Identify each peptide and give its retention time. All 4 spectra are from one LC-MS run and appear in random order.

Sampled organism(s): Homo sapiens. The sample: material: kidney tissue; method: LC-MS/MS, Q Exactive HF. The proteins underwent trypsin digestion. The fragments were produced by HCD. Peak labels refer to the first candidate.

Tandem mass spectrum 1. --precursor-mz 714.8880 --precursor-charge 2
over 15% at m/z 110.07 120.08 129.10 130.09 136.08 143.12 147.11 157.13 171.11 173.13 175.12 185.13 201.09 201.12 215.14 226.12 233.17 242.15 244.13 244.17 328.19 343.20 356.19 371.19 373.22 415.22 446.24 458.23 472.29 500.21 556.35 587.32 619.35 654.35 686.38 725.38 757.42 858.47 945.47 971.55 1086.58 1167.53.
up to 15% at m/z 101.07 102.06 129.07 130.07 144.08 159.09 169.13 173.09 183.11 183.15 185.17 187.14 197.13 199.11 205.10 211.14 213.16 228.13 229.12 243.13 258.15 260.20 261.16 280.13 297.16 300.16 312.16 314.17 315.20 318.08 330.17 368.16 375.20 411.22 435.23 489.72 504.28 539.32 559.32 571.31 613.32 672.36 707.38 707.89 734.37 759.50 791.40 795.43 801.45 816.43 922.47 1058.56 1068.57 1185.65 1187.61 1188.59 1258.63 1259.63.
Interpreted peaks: 175.12 (y(1)), 373.22 (y(3)), 472.29 (y(4)), 587.32 (y(5)), 686.38 (y(6)), 757.42 (y(7)), 858.47 (y(8)), 971.55 (y(9)), 1086.58 (y(10)), 1185.65 (y(11)), 244.13 (b(2)), 343.20 (b(3)), 458.23 (b(4)), 571.31 (b(5)), 672.36 (b(6)), 356.19 (y(3)-17), 1068.57 (y(10)-18), 226.12 (b(2)-18), 654.35 (b(6)-18), 725.38 (b(7)-18), 315.20 (a(3)), 143.12 (int AV-28), 169.13 (int VP-28), 171.11 (int AV), 173.09 (int TA), 185.17 (int LV-28), 187.14 (int LT-28), 197.13 (int VP), 199.11 (int PT), 201.12 (int DL-28), 213.16 (int LV), 215.14 (int LT), 229.12 (int DL), 312.16 (int DVP), 314.17 (int VDV), 328.19 (int LVD), 330.17 (int DLT), 411.22 (int VDVP)
Best candidate: [+43.0058]-SLVDLTAVDVPTR 0.99
RT: 81.3 min

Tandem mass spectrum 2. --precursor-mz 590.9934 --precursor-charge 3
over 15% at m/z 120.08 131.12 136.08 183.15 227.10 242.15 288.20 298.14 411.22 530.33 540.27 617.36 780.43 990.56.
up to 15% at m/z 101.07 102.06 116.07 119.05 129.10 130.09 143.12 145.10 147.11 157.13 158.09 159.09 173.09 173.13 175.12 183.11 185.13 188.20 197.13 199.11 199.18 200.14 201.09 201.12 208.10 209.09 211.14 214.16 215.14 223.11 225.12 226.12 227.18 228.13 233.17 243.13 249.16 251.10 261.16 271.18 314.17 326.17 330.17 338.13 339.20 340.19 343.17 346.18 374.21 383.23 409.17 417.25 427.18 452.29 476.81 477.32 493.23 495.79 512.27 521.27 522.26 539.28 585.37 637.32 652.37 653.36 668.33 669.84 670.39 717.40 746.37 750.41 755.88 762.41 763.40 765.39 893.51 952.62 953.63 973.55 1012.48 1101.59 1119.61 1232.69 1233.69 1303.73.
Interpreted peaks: 175.12 (y(1)), 288.20 (y(2)), 417.25 (y(3)), 530.33 (y(4)), 617.36 (y(5)), 780.43 (y(6)), 893.51 (y(7)), 990.56 (y(8)), 495.79 (y(8)^2), 1119.61 (y(9)), 1232.69 (y(10)), 1303.73 (y(11)), 242.15 (b(2)), 339.20 (b(3)), 539.28 (b(5)), 652.37 (b(6)), 158.09 (y(1)-17), 271.18 (y(2)-17), 762.41 (y(6)-18), 1101.59 (y(9)-18), 225.12 (b(2)-17), 521.27 (b(5)-18), 522.26 (b(5)-17), 763.40 (b(7)-18), 973.55 (b(9)-18), 214.16 (a(2)), 157.13 (int AL-28), 173.09 (int EA-28), 173.13 (int SL-28), 183.11 (int SL-18), 183.15 (int PI-28), 185.13 (int AL), 199.11 (int PE-28), 201.09 (int EA), 201.12 (int SL), 209.09 (int PE-18), 211.14 (int PI), 215.14 (int LE-28), 223.11 (int YS-28), 226.12 (int QP), 227.10 (int PE), 243.13 (int LE), 251.10 (int YS), 298.14 (int PEA), 314.17 (int EAL), 330.17 (int SLE), 340.19 (int LEP), 374.21 (int PIY), 411.22 (int PEAL), 493.23 (int YSLE), 540.27 (int PEALE), 637.32 (int PEALEP), 101.07 (immonium Q), 102.06 (immonium E), 136.08 (immonium Y), 1233.69 (y(10) 13C)
Best candidate: LQPEALEPIYSLELR 0.99
RT: 88.7 min

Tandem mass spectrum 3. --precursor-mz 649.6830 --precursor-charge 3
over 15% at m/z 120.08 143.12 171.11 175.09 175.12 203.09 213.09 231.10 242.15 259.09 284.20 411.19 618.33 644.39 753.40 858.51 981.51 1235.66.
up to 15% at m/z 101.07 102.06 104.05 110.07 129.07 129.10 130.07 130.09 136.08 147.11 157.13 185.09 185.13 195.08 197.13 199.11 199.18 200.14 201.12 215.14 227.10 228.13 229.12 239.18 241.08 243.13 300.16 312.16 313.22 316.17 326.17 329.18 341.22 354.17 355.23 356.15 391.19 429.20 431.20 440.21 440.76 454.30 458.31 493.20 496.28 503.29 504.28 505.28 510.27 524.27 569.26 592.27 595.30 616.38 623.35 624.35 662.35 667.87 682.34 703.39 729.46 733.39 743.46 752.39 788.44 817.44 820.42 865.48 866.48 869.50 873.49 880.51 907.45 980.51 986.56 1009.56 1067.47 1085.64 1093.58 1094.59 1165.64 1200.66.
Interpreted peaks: 175.12 (y(1)), 458.31 (y(4)), 644.39 (y(5)), 743.46 (y(6)), 880.51 (y(7)), 440.76 (y(7)^2), 1009.56 (y(8)), 505.28 (y(8)^2), 1235.66 (y(10)), 618.33 (y(10)^2), 667.87 (y(11)^2), 703.39 (y(12)^2), 788.44 (y(14)^2), 259.09 (b(2)), 429.20 (b(4)), 496.28 (y(8)-18^2), 241.08 (b(2)-18), 354.17 (b(3)-18), 411.19 (b(4)-18), 524.27 (b(5)-18), 595.30 (b(6)-18), 102.06 (a(1)), 231.10 (a(2)), 242.15 (int GLA), 284.20 (int LGL), 300.16 (int ELG), 326.17 (int VPE), 341.22 (int GLAV), 355.23 (int LGLA), 356.15 (int PEE), 493.20 (int PEEH), 592.27 (int PEEHV), 110.07 (immonium H)
Best candidate: EELGLAVPEEHVWGLLR 0.99
RT: 91.2 min

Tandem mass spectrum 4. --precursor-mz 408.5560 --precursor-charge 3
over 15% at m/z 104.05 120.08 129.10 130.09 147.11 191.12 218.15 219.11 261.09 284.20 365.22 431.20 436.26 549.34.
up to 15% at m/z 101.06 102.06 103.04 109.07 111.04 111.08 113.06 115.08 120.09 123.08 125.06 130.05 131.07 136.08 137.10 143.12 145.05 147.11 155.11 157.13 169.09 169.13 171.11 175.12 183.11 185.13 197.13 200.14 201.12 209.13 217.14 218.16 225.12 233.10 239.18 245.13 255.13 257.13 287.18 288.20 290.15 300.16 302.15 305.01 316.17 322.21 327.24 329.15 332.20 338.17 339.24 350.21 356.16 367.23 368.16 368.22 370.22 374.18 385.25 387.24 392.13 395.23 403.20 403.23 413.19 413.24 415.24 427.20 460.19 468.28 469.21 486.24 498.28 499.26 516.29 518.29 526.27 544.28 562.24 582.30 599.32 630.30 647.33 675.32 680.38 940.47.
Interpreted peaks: 147.11 (y(1)), 218.15 (y(2)), 365.22 (y(3)), 183.11 (y(3)^2), 436.26 (y(4)), 549.34 (y(5)), 680.38 (y(6)), 940.47 (y(8)), 171.11 (b(2)), 284.20 (b(3)), 415.24 (b(4)), 544.28 (b(5)), 675.32 (b(6)), 129.10 (y(1)-18), 130.09 (y(1)-17), 200.14 (y(2)-18), 201.12 (y(2)-17), 526.27 (b(5)-18), 143.12 (a(2)), 387.24 (a(4)), 516.29 (a(5)), 647.33 (a(6)), 157.13 (int IA-28), 185.13 (int IA), 191.12 (int AF-28), 217.14 (int LM-28), 219.11 (int AF), 233.10 (int ME-28), 245.13 (int LM), 261.09 (int ME), 290.15 (int AFA), 302.15 (int GLM), 316.17 (int MIA), 332.20 (int IAF), 356.16 (int LME-18), 374.18 (int LME), 392.13 (int MEM), 403.23 (int IAFA), 431.20 (int GLME), 102.06 (immonium E), 104.05 (immonium M), 120.08 (immonium F)
Best candidate: LGLMEMIAFAK 0.99
RT: 99.7 min